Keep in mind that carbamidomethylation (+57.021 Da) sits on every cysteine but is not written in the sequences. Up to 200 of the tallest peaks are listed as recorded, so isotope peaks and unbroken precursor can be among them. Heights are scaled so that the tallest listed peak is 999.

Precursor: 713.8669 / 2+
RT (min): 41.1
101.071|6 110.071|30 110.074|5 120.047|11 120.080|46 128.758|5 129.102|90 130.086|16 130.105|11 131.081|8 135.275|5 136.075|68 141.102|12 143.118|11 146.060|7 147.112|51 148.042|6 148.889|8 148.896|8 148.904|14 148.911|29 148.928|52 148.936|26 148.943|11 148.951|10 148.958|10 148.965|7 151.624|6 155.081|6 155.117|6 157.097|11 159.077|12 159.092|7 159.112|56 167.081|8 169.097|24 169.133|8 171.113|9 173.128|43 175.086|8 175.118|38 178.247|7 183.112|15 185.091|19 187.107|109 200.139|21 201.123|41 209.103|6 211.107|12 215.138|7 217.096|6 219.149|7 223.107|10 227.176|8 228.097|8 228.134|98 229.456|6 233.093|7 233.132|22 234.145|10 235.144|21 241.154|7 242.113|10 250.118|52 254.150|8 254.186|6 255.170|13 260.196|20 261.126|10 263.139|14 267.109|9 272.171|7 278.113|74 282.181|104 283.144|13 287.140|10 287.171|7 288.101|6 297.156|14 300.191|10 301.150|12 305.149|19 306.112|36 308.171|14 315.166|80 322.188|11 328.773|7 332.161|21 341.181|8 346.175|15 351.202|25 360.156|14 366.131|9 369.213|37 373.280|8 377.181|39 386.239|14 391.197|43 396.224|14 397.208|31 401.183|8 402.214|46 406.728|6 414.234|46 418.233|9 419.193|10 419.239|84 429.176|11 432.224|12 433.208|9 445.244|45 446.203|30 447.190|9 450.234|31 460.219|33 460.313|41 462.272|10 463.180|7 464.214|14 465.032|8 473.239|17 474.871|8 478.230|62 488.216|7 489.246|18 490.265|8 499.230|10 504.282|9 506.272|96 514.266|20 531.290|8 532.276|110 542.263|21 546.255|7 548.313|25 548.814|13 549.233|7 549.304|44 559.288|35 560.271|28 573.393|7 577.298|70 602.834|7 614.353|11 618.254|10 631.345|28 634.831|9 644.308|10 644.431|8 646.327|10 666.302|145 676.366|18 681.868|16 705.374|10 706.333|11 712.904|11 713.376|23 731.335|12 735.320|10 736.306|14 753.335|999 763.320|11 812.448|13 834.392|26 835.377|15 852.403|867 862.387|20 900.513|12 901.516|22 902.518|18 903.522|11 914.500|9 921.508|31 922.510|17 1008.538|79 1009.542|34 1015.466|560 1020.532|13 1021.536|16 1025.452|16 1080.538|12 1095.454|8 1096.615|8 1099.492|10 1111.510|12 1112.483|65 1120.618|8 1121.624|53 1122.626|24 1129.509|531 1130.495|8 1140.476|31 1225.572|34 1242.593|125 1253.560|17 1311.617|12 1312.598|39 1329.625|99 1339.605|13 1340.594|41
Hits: {"SAM(ox)LSNM(diox)AISLIK": "about even, 40%"}
Observed mass: 1425.719 Da
Identified fragments: y1-H2O+ at 129.102; y9+ at 1008.538; a3+ at 278.113; y10+ at 1121.624; y1+ at 147.112; y4+ at 460.313; b3+ at 306.112; y9+ 13C at 1009.542; y8+ at 921.508; y10+ 13C at 1122.626; y2+ at 260.196; y8+ 13C at 922.510; y1-NH3+ at 130.086; p-CH4SO++ at 681.868; b2+ at 159.077; y1-H2O+ 13C at 130.105; b4+ at 419.193; b3-CH4SO+ at 242.113; y11++ at 634.831; a2+ at 131.081; y3+ at 373.280; y6+ at 644.431; b4-H2O+ at 401.183; y5+ at 573.393; y11-CH4SO++ at 602.834; b5-H2O+ at 488.216; b3-H2O+ at 288.101

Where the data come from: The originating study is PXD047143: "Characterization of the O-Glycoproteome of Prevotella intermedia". Material from Prevotella intermedia ATCC 25611 = DSM 20706 was analysed. Recorded for this sample: strain: ATCC 25611. The protease here was trypsin. Instrument of acquisition: Orbitrap Fusion Lumos.